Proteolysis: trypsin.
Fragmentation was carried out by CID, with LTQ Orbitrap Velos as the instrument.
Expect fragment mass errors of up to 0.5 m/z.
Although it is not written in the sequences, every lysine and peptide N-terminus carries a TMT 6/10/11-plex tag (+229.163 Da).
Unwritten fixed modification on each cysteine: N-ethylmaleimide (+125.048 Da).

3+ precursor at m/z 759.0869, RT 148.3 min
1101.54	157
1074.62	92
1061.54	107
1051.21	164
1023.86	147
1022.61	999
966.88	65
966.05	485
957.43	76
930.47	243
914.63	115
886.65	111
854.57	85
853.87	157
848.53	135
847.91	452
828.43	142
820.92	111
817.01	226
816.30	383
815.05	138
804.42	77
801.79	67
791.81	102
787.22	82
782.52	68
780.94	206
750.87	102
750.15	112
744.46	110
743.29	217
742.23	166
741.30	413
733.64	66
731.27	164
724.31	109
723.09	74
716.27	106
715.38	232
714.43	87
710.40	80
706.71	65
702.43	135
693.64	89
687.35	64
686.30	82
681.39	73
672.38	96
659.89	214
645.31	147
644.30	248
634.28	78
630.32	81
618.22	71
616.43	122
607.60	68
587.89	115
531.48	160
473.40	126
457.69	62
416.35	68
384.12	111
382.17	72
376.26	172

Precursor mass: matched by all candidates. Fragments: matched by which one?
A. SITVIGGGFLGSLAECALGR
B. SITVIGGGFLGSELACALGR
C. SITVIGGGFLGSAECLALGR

B, sequence SITVIGGGFLGSELACALGR. Matched b and y ions stand at 11 for A, 13 for B and 11 for C.

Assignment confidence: secure
Peak identities:
1022.61 → b18^2
966.05 → b17^2
816.30 → b15^2
644.30 → y5
930.47 → b16^2
715.38 → y6
659.89 → b12^2
780.94 → b14^2
1051.21 → b19^2
1101.54 → y10
828.43 → y7
616.43 → b11^2
914.63 → b8 or y18-18^2
587.89 → b10^2
724.31 → b13^2
1061.54 → b9
716.27 → y6 M+1
630.32 → b4
957.43 → y8
681.39 → y12^2
416.35 → y4
782.52 → b6-18